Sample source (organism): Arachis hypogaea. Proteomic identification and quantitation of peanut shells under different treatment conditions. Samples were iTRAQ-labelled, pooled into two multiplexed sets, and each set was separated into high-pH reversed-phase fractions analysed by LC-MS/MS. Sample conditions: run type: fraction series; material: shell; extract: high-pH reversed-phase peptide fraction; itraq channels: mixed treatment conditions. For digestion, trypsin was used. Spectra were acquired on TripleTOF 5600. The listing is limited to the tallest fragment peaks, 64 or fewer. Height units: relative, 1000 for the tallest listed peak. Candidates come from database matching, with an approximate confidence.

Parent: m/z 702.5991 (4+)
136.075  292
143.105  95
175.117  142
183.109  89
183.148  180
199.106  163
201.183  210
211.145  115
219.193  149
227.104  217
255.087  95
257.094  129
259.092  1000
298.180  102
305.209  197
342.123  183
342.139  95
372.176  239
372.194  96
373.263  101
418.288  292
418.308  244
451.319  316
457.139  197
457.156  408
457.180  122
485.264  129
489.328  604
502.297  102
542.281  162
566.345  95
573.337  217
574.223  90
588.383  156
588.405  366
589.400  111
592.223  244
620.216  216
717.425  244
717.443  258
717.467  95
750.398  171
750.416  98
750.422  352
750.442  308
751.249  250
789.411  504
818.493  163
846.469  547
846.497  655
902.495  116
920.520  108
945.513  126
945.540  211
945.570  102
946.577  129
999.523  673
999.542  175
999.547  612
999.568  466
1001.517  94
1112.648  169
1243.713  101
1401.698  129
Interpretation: [+304.2054]-LAVEEVPEDDYMLPLSEAEVVR (0.99)
Mods: an iTRAQ 8-plex tag on the N-terminus | Formula: C117[13C]7H199N28[15N]O42S | Calculated monoisotopic mass: 2806.4253 Da | Precursor mass error: -20.7 ppm | Residues the ladder does not order: L1-A2, P7-D10, Y11-M12, S16-E17
Ion assignments:
* 136.08 = imm Y
* 175.12 = y1
* 373.26 = y3
* 457.16 = PEDD internal
* 485.26 = y4-NH3
* 489.33 = b2
* 502.30 = y4
* 573.34 = y5
* 588.41 = b3
* 620.22 = PEDDY internal
* 717.44 = b4
* 789.41 = y7
* 818.49 = a5
* 846.50 = b5
* 902.50 = y8
* 945.57 = b6
* 999.55 = y9
* 1112.65 = y10
* 1401.70 = b10